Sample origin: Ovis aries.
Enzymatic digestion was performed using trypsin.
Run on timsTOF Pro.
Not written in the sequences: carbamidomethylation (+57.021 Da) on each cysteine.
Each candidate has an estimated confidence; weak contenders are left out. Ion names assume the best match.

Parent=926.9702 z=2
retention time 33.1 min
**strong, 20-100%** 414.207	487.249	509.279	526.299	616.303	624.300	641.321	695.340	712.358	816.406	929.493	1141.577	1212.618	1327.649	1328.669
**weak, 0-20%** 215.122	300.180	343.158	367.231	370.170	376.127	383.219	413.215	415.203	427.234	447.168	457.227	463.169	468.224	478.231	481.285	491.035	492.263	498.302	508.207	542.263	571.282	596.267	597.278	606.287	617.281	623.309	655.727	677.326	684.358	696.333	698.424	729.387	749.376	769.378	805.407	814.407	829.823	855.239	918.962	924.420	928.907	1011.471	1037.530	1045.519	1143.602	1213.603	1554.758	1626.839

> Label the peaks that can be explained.
487.249 [y_5] | 616.303 [y_6 +E] | 729.387 [y_7 +I] | 816.406 [y_8 +S] | 929.493 [y_9 +I] | 1141.577 [y_11 +PD] | 571.282 [y_11++] | 1212.618 [y_12 +A] | 1327.649 [y_13 +D] | 1554.758 [y_15 +NL] | 413.215 [b_4] | 526.299 [b_5 +L] | 641.321 [b_6 +D] | 712.358 [b_7 +A] | 1037.530 [b_10 +PDI] | 769.378 [y_15-NH3++] | 509.279 [b_5-NH3] | 623.309 [b_6-H2O] | 624.300 [b_6-NH3] | 695.340 [b_7-NH3] | 498.302 [a_5] | 343.158 [NLD internal]

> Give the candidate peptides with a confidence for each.
VQANLDAPDISIEGPDAK
Posterior probability: 99%

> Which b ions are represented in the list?
b4, b5, b6, b7 and b10.

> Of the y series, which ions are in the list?
y5, y6, y7, y8, y9, y11, y12, y13 and y15.